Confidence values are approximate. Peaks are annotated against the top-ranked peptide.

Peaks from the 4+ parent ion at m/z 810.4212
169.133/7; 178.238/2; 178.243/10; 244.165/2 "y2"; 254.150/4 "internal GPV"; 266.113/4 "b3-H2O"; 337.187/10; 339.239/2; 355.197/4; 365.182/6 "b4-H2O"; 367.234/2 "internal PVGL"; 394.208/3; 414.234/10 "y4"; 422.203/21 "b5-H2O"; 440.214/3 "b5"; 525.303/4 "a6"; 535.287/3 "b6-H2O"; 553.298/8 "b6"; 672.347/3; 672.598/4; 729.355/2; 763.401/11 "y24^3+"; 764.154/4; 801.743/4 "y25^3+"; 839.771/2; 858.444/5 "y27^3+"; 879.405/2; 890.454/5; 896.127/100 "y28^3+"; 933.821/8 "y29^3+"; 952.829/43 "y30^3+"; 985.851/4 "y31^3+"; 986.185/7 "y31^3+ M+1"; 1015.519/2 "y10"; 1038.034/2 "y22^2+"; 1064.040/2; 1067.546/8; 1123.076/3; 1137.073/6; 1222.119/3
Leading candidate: EGPVGLP[Oxidation]GIDGRPGPIGPAGARGEP[Oxidation]GNIGFP[Oxidation]GPK
Confidence in the match: very low

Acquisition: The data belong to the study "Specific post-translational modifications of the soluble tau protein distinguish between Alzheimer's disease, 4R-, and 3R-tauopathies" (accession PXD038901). The sample was taken from Homo sapiens. The sample: material: post mortem brain cortex. Proteolysis was carried out with trypsin. Data were collected with HCD fragmentation on Orbitrap Fusion Lumos.